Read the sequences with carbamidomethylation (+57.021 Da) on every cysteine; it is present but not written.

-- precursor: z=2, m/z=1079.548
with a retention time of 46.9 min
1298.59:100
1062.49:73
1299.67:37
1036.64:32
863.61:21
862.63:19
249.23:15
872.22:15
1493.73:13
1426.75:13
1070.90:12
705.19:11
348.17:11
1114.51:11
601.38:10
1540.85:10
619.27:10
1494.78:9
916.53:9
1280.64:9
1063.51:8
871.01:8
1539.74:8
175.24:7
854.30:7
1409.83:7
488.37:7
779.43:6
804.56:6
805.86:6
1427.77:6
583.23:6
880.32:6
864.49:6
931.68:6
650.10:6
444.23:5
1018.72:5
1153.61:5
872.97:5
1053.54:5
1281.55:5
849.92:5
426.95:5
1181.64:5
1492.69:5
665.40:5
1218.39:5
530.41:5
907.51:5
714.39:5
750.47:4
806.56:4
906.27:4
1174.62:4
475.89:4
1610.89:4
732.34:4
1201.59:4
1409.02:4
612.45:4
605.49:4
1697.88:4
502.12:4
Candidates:
1) TFVLSALQPSPTHSSSNTQR 0.99
Elemental formula: C92H148N28O32
Calculated mass: 2157.0814 Da
Backbone bonds with an ion: 13 of 19
Source protein: Inter-alpha-trypsin inhibitor heavy chain H1 (ITIH1, P19827)
Protein positions: 642-661
Taxon: Homo sapiens
Neutral mass: 2157.081 Da
Fragment annotation:
1298.59:100 [y12]
1062.49:73 [n/a]
1299.67:37 [y12 M+1]
1036.64:32 [n/a]
863.61:21 [n/a]
862.63:19 [n/a]
249.23:15 [b2]
872.22:15 [n/a]
1493.73:13 [n/a]
1426.75:13 [y13]
1070.90:12 [n/a]
705.19:11 [n/a]
348.17:11 [b3]
1114.51:11 [y10]
601.38:10 [b6-18 or y11(2+)]
1540.85:10 [n/a]
619.27:10 [b6]
1494.78:9 [n/a]
916.53:9 [y8]
1280.64:9 [y12-18]
1063.51:8 [n/a]
871.01:8 [n/a]
1539.74:8 [y14]
175.24:7 [y1]
854.30:7 [n/a]
1409.83:7 [n/a]
488.37:7 [n/a]
779.43:6 [y7]
804.56:6 [n/a]
805.86:6 [y15(2+)]
1427.77:6 [y13 M+1]
583.23:6 [n/a]
880.32:6 [n/a]
864.49:6 [n/a]
931.68:6 [n/a]
650.10:6 [n/a]
444.23:5 [n/a]
1018.72:5 [n/a]
1153.61:5 [n/a]
872.97:5 [n/a]
1053.54:5 [n/a]
1281.55:5 [n/a]
849.92:5 [n/a]
426.95:5 [n/a]
1181.64:5 [n/a]
1492.69:5 [n/a]
665.40:5 [n/a]
1218.39:5 [n/a]
530.41:5 [b5-18]
907.51:5 [n/a]
714.39:5 [b7-18]
750.47:4 [n/a]
806.56:4 [n/a]
906.27:4 [n/a]
1174.62:4 [n/a]
475.89:4 [n/a]
1610.89:4 [y15]
732.34:4 [b7]
1201.59:4 [y11]
1409.02:4 [n/a]
612.45:4 [n/a]
605.49:4 [y5]
1697.88:4 [y16]
502.12:4 [n/a]

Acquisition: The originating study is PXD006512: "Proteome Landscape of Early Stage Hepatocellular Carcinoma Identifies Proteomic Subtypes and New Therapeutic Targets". The biological material was derived from Homo sapiens. The digest was prepared with trypsin. The instrument was Orbitrap Fusion, and the fragmentation method was HCD. Fragments were measured at unit resolution, so match them within 0.5 m/z.